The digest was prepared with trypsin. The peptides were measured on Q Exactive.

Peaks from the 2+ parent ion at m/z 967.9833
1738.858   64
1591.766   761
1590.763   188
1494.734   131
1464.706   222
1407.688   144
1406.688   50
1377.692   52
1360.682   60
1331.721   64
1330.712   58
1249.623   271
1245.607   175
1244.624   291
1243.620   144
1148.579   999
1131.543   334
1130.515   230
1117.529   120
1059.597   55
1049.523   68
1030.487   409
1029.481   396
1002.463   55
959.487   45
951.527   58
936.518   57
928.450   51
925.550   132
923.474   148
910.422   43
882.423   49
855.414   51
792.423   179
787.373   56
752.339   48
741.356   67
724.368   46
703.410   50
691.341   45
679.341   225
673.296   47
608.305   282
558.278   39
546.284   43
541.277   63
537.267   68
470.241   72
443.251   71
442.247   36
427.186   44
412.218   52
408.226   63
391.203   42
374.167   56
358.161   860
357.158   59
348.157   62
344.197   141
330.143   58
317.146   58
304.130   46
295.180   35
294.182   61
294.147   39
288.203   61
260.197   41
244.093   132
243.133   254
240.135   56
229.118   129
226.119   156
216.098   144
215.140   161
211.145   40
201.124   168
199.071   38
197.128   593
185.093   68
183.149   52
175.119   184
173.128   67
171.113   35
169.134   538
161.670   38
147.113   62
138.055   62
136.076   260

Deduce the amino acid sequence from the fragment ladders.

The precursor ion (m/z 967.9833, charge 2+) has a neutral mass of 1933.952 Da.

From the C-terminus, the y series, with water plus one proton (19.018) as its origin:
y1 147.113: +128.095 = K
y2 294.182: +147.069 = F
y3 408.226: +114.044 = N
y4 537.267: +129.041 = E
y5 608.305: +71.038 = A
y6 679.341: +71.036 = A
y7 792.423: +113.082 = L/I
y8 923.474: +131.051 = M
y10 1148.579: +225.105 = possibly P + Q (order not shown)
y11 1249.623: +101.044 = T
y12 1377.692: +128.069 = Q
y13 1464.706: +87.014 = S
Going from the last y ion to the whole peptide (MH+): 470.25 = unidentified residues

Series: b; read from: N-terminus; start: a proton (1.007):
b2 243.133: +242.126 = possibly E + L/I, or K + N (order not shown)
b3 358.161: +115.028 = D
b5 558.278: +200.117 = possibly L/I + S, or T + V (order not shown)
b7 787.373: +229.095 = possibly Q + T (order not shown)

The complement of y 1464.706 lies 113.10 from b 358.161: L/I

What the steps support is {242.126}DLSQT{225.105}MLAAENFK; they leave the rest open. L is written for L/I.

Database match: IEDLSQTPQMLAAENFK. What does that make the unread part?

- IE: calculated 242.127, observed 242.126
- PQ: calculated 225.111, observed 225.105
Peptide mass: 1933.946 Da (calculated).

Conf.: 99%
Ions assigned: y1 +K at 147.113; y2 +F at 294.182; y3 +N at 408.226; y4 +E at 537.267; y5 +A at 608.305; y6 +A at 679.341; y7 +L at 792.423; y8 +M at 923.474; y10 +PQ at 1148.579; y11 +T at 1249.623; y12 +Q at 1377.692; y13 +S at 1464.706; b2 +IE at 243.133; b3 +D at 358.161; b5 +LS at 558.278; b7 +QT at 787.373; y3-NH3 at 391.203; y10-NH3 at 1131.543; a2 at 215.140; internal-SQT at 317.146; internal-PQM at 357.158; internal-PQML at 470.241; internal-PQMLA at 541.277